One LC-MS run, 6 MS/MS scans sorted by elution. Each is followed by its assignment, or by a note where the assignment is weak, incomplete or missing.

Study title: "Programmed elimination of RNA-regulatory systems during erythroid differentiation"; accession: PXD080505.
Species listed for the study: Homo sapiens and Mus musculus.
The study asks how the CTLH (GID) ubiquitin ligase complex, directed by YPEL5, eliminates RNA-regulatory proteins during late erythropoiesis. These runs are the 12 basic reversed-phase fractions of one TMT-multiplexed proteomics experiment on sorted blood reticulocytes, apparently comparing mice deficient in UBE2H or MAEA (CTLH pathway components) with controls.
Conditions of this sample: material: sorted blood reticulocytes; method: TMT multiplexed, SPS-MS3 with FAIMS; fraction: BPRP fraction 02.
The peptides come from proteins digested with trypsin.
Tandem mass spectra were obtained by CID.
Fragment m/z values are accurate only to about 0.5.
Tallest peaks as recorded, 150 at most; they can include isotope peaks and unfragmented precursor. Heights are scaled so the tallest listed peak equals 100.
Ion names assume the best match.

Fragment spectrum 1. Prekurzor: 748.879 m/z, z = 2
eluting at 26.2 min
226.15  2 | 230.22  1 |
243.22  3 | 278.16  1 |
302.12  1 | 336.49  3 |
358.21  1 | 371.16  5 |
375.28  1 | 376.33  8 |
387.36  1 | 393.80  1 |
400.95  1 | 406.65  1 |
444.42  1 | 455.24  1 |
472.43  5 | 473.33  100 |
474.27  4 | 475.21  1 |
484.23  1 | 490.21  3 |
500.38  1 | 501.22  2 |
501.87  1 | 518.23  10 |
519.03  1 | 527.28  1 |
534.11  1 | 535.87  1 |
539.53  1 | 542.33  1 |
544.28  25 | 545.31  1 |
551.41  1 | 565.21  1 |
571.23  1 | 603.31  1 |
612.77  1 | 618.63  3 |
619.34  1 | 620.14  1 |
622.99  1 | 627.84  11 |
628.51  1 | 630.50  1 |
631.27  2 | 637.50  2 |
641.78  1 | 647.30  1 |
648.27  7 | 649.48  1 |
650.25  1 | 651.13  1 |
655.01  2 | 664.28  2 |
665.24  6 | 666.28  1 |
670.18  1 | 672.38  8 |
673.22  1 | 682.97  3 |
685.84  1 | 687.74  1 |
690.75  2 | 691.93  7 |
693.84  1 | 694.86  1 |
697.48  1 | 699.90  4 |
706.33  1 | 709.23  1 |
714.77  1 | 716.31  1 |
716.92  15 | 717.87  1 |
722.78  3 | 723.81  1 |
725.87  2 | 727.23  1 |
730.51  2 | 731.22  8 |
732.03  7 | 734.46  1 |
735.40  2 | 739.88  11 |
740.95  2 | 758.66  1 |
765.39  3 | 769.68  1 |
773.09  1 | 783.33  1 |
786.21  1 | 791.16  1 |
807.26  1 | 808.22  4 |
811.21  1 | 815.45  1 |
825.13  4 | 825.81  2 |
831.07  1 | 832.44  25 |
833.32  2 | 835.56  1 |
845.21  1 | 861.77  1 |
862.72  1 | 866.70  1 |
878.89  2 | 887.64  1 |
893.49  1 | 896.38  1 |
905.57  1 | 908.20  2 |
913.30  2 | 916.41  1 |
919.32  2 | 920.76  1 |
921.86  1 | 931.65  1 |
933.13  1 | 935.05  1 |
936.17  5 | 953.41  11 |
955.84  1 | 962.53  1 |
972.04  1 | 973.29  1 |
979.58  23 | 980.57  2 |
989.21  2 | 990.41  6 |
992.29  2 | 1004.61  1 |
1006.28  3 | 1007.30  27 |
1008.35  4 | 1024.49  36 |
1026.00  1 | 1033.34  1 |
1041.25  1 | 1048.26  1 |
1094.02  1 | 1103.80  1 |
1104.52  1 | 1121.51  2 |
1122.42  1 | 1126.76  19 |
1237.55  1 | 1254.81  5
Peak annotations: y2 473.33 | b8 1024.49 | b8-NH3 1007.30 | y5 832.44 | y3 544.28 | y6 979.58 | y7 1126.76 | y8^2+ 627.84 | precursor-H2O^2+ 739.88 | b7 953.41 | b4 518.23 | y1 376.33 | y4 672.38 | y9^2+ 691.93 | b5-NH3 648.27 | b5 665.24 | b3 371.16 | y8 1254.81 | b6 825.13 | y2 isotope 474.27 | b6-NH3 808.22 | b8-NH3 isotope 1008.35 | b8-H2O 1006.28 | b2 243.22 | b9 1121.51 | b4-NH3 501.22 | y6 isotope 980.57 | y5 isotope 833.32 | b5 isotope 666.28 | b9 isotope 1122.42 | y4 isotope 673.22 | y3 isotope 545.31
Rank 1: NQQFFC[+57.0215]QAPK[+229.1629]
Estimated confidence: very strong, 99%
Lower-ranked matches: -
Intensity explained: 68%
Neutral mass: 1495.743 Da
Order not shown by the fragments: none

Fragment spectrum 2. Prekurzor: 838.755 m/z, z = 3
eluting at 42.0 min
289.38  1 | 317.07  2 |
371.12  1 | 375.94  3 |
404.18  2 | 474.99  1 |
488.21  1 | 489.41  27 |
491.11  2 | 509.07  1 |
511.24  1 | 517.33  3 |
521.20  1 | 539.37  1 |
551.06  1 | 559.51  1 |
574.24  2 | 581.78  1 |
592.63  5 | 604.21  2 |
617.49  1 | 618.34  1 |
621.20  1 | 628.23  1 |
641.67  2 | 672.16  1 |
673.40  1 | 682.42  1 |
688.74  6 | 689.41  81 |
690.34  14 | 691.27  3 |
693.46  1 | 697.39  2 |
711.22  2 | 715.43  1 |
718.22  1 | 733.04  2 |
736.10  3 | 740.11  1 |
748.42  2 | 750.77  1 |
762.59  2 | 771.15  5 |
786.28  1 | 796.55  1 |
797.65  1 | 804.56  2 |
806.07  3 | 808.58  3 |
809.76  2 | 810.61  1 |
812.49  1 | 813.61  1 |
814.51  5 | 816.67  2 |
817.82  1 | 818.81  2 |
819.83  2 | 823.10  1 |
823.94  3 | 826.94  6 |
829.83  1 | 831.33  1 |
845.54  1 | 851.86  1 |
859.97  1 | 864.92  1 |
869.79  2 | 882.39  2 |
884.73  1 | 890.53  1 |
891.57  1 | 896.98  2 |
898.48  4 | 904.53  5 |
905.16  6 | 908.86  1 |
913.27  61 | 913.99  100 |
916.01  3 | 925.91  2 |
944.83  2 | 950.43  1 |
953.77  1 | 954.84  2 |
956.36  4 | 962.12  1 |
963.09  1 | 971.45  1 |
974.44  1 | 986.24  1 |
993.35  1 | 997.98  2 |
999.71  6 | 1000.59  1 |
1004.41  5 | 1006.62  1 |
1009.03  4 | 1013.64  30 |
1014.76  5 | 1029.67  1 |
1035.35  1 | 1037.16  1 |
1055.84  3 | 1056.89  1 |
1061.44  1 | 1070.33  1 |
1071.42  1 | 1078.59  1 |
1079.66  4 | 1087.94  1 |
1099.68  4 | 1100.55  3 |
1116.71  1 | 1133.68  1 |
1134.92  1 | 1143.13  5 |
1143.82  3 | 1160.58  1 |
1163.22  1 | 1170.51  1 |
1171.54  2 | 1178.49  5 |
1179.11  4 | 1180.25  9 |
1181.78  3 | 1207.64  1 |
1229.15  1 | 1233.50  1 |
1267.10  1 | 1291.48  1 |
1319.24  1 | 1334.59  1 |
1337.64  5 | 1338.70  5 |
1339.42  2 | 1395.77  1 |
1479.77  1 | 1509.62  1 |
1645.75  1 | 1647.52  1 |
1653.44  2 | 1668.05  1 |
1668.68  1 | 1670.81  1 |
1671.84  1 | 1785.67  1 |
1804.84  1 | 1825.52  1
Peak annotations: no ion series assigned
Rank 1: unidentified
Neutral mass: 2513.243 Da

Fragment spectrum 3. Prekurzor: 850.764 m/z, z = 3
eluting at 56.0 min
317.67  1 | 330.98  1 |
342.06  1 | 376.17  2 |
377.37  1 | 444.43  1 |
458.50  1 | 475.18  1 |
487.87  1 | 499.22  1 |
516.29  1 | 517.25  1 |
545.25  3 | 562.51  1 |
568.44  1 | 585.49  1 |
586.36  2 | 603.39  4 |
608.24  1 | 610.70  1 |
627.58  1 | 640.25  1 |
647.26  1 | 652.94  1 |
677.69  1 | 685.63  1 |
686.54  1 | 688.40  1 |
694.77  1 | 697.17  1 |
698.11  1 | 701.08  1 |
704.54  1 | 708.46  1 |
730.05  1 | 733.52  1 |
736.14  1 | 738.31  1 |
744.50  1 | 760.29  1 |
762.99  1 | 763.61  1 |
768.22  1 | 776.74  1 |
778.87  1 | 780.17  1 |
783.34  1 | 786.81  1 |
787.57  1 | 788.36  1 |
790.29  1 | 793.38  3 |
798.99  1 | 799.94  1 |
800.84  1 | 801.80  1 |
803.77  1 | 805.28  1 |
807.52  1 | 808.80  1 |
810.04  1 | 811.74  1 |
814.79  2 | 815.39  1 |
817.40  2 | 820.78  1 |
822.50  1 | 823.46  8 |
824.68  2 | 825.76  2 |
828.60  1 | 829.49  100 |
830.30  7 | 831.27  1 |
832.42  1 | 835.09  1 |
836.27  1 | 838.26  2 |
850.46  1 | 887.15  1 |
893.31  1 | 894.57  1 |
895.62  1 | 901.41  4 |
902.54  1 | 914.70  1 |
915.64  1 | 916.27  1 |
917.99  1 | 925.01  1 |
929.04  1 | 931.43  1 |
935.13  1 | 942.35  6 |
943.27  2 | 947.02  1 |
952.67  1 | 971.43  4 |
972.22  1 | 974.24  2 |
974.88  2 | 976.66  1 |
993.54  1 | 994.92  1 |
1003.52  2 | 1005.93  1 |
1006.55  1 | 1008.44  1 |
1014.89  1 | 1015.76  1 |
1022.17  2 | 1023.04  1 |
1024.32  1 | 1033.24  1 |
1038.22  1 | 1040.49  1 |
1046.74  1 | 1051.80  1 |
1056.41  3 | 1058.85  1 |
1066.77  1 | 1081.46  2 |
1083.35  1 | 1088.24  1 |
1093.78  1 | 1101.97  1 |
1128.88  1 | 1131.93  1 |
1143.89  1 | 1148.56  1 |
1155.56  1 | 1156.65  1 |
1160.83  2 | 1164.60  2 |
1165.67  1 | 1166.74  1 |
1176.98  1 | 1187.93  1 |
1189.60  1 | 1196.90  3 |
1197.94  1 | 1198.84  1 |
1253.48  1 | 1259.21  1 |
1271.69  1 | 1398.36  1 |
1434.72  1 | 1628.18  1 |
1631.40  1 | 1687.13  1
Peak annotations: b14-H2O^2+ 823.46 | b7 901.41 | y3 603.39 | b3 545.25 | y1 376.17 | b7 isotope 902.54
Rank 1: [+229.1629]-TLTPSGDLQETFSGM[+15.9949]DQVK[+229.1629] + a sodium ion in place of a proton (+21.982 Da) (site open)
Estimated confidence: weak, 40%
Lower-ranked matches: -
Neutral mass: 2549.270 Da

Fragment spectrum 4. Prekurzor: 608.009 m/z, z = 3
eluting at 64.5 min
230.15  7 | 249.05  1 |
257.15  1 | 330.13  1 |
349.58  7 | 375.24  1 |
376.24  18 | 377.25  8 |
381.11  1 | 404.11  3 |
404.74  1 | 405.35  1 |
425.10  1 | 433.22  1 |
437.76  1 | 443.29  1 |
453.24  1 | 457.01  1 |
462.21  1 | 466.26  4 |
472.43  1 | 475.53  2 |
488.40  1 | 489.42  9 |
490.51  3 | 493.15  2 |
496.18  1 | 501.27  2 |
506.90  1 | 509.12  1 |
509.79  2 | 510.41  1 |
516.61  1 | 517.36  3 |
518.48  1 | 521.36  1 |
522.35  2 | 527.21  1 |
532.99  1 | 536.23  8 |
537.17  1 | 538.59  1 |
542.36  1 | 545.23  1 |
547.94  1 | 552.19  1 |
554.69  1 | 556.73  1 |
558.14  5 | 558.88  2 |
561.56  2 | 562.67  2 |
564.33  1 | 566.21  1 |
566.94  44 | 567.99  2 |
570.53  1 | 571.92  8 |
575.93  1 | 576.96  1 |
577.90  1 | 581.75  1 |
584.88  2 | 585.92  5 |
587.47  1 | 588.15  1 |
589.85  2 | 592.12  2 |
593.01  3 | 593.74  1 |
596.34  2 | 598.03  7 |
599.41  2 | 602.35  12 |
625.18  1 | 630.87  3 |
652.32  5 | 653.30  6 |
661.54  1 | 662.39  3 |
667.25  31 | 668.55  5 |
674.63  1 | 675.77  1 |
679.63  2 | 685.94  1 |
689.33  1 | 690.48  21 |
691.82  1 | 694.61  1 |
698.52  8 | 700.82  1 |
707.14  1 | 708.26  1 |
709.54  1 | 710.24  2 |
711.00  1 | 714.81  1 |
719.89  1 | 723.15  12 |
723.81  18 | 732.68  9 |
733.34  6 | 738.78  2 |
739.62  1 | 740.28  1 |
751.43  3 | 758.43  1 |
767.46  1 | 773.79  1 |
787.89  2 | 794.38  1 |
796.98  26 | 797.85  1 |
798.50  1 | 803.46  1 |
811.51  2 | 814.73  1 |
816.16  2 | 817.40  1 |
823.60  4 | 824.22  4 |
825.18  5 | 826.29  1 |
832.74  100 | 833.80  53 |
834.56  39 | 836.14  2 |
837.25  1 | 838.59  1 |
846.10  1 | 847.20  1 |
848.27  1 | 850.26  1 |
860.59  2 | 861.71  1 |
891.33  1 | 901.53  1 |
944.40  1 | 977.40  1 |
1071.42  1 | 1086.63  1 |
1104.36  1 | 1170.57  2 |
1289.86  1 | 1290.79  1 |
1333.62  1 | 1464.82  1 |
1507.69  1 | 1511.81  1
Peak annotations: no ion series assigned
Rank 1: no peptide assigned
Neutral mass: 1821.005 Da

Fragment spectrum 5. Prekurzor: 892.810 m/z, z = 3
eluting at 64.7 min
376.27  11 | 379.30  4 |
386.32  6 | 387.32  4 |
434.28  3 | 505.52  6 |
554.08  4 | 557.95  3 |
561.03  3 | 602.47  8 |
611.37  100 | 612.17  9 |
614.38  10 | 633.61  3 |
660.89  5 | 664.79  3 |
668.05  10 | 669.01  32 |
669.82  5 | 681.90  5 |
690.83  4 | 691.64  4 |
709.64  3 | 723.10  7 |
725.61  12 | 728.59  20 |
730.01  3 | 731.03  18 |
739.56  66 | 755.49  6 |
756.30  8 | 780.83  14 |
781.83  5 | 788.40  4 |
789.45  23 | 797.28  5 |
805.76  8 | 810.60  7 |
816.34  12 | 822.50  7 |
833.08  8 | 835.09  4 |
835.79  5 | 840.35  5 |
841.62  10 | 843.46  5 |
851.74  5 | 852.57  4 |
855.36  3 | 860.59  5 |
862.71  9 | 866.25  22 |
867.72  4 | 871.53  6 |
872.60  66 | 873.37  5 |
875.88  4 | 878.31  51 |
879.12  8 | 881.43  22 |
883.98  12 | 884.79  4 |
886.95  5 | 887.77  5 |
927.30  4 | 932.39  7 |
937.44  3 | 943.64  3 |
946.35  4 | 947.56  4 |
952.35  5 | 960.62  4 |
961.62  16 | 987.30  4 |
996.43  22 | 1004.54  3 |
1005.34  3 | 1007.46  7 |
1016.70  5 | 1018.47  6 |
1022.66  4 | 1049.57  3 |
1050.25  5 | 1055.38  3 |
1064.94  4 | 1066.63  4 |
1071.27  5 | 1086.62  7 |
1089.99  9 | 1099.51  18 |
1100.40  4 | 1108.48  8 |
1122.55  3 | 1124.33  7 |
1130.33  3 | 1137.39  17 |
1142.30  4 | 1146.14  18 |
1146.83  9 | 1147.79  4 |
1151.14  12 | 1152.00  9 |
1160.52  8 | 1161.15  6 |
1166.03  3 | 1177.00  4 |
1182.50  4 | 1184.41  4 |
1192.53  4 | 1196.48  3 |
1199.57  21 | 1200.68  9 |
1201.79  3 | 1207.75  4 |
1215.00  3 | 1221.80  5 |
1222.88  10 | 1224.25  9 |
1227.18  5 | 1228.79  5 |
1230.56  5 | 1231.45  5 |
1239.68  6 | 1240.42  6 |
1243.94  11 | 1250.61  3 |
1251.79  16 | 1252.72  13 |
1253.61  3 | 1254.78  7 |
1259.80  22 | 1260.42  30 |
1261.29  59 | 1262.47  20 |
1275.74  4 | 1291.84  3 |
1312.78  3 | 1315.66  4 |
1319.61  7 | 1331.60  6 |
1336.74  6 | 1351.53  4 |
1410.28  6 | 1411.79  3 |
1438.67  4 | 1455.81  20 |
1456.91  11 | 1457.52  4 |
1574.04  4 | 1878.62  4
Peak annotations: no ion series assigned
Rank 1: unknown
Neutral mass: 2675.408 Da

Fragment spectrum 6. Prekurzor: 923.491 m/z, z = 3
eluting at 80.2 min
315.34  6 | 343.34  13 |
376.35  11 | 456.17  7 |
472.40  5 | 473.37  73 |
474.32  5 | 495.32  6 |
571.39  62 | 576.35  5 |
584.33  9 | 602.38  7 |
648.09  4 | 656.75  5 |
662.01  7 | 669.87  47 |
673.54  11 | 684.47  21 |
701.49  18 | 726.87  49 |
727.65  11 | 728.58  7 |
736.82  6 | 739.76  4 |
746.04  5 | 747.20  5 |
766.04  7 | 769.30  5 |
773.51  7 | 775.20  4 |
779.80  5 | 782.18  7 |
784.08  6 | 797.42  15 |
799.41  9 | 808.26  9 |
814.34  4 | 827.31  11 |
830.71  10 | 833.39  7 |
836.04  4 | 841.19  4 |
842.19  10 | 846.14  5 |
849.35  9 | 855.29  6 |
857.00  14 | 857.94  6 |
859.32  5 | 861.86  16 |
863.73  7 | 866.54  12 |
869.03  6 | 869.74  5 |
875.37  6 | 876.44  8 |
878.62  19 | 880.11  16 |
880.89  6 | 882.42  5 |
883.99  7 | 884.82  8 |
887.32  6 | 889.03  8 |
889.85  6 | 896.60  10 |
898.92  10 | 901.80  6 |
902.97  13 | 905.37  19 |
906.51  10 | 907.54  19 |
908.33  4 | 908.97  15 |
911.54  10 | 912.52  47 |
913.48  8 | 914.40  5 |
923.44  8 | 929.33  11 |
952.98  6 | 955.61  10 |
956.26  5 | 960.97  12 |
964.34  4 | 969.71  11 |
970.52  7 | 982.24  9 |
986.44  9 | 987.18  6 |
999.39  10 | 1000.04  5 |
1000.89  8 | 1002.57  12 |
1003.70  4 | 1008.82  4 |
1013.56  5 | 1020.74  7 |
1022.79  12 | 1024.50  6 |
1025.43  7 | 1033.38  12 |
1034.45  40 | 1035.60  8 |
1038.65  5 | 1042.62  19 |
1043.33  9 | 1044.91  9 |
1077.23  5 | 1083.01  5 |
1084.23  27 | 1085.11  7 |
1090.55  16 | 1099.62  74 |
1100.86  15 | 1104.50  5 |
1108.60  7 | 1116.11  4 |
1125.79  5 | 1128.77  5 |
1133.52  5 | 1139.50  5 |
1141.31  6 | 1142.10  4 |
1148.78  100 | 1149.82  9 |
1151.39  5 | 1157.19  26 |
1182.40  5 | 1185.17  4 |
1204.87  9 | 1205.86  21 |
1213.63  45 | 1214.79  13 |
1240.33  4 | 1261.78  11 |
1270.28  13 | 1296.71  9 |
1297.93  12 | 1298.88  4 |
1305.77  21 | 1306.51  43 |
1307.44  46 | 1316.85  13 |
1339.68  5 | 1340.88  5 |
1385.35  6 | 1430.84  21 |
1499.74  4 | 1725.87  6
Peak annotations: b20^2+ 1148.78 | y19^2+ 1099.62 | y2 473.37 | b3 571.39 | y11^2+ 726.87 | b6 912.52 | y10^2+ 669.87 | y21^2+ 1213.63 | b18^2+ 1034.45 | b19^2+ 1084.23 | y20^2+ 1157.19 | b12 1430.84 | b4 684.47 | y15^2+ 878.62 | y4 701.49 | y19-H2O^2+ 1090.55 | b5 797.42 | b16^2+ 908.97 | b1 343.34 | y1 376.35 | y16^2+ 929.33 | y17^2+ 986.44 | y18^2+ 1043.33 | y13^2+ 799.41 | b6 isotope 913.48 | y3 602.38 | y8-NH3 1108.60 | a1 315.34 | y7 1024.50 | b7 1013.56 | y2 isotope 474.32
Rank 1: [+229.1629]-IIDIIDTTGSGDVNTATEVEPK[+229.1629] with a sodium ion in place of a proton (+21.982 Da) (unlocalised)
Estimated confidence: strong, 90%
Lower-ranked matches: -
Neutral mass: 2767.451 Da